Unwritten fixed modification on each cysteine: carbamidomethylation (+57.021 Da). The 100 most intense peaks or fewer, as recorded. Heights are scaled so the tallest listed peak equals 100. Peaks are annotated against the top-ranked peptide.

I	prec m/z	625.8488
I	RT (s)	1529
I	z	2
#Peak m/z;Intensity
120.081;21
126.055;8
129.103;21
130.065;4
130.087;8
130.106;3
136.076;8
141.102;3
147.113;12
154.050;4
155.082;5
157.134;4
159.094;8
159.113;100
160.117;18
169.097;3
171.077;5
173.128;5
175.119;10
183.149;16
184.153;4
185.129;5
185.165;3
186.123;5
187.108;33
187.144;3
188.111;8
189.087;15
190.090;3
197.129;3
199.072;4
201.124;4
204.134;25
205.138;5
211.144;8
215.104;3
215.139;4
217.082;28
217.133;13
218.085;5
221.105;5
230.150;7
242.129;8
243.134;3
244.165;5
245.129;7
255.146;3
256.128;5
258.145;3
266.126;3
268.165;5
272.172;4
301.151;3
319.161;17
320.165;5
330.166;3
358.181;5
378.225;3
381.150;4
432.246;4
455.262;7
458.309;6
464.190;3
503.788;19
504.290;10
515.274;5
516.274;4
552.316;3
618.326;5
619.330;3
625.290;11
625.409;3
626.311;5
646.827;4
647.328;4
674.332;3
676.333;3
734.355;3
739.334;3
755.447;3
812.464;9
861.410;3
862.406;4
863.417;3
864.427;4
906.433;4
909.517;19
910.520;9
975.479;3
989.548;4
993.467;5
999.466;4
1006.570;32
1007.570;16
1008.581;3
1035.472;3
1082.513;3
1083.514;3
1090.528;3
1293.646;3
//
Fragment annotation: 175.119 -> y1+ +R | 458.309 -> y4+ +GLL | 755.447 -> y7+ +PAE | 378.225 -> y7++ | 812.464 -> y8+ +G | 909.517 -> y9+ +P | 455.262 -> y9++ | 1006.570 -> y10+ +P | 503.788 -> y10++ | 552.316 -> y11++ +P | 245.129 -> b2+ +FP | 989.548 -> y10-NH3+ | 217.133 -> a2+ | 120.081 -> imm(F) | 504.290 -> y10++ 13C | 910.520 -> y9+ 13C | 1007.570 -> y10+ 13C | 1008.581 -> y10+ 13C2
Putative peptide: FPPPGPAEGLLR (high)
Calculated mass: 1249.6819 Da
Precursor mass error: +0.9 ppm
Intensity explained: 25%
Bonds covered: 7 of 11
Source protein: Methylosome subunit pICln (CLNS1A, P54105)
Protein positions: 7-18
Neutral mass: 1249.683 Da
Stretches of unproven order: P6-E8, G9-L11

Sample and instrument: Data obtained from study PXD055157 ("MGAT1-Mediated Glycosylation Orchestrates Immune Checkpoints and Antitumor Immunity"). The biological source of the sample is Homo sapiens. Recorded for this sample: strain: MDA-MB-468; material: cell lysate; extract: anti-Flag immunopurification, on-bead digest. Proteins were subjected to digestion with trypsin. Instrument: Q Exactive Plus (fragmentation by HCD).